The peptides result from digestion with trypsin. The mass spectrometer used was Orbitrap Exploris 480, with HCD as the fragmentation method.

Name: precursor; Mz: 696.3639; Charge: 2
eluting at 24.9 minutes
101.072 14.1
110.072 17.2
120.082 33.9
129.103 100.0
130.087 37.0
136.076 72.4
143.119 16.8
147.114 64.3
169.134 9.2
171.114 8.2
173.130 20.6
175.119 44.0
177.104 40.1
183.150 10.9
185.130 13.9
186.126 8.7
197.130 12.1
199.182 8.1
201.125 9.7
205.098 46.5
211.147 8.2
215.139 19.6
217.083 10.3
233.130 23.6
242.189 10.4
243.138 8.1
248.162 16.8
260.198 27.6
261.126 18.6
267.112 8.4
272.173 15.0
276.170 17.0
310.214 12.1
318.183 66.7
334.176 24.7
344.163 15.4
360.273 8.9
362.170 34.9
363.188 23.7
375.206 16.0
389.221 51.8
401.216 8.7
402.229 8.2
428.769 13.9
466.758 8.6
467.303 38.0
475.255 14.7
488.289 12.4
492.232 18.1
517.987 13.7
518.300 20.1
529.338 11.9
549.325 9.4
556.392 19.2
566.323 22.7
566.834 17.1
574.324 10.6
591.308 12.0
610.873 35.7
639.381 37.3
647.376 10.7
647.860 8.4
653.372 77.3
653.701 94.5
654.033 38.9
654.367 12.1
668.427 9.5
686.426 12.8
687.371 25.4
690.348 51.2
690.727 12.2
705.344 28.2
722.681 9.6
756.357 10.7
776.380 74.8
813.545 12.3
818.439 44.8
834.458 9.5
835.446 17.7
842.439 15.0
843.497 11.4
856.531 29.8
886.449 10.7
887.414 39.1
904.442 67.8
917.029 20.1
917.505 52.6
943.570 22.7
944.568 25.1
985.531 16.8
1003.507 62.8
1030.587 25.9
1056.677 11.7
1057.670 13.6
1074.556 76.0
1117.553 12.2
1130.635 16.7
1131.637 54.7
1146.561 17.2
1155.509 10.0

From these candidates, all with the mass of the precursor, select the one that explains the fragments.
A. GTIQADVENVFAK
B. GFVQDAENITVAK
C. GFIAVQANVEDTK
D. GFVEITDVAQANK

Best fit: C
b and y ions matched: 1 for A, 2 for B, 14 for C and 2 for D.

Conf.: confident
Fragment annotation: {"147.114": "y1", "248.162": "y2", "363.188": "y3", "492.232": "y4", "591.308": "y5", "705.344": "y6", "776.380": "y7", "904.442": "y8", "1003.507": "y9", "1074.556": "y10", "205.098": "b2", "318.183": "b3", "389.221": "b4", "488.289": "b5", "129.103": "y1-H2O", "130.087": "y1-NH3", "887.414": "y8-NH3", "177.104": "a2", "101.072": "imm(Q)", "120.082": "imm(F)"}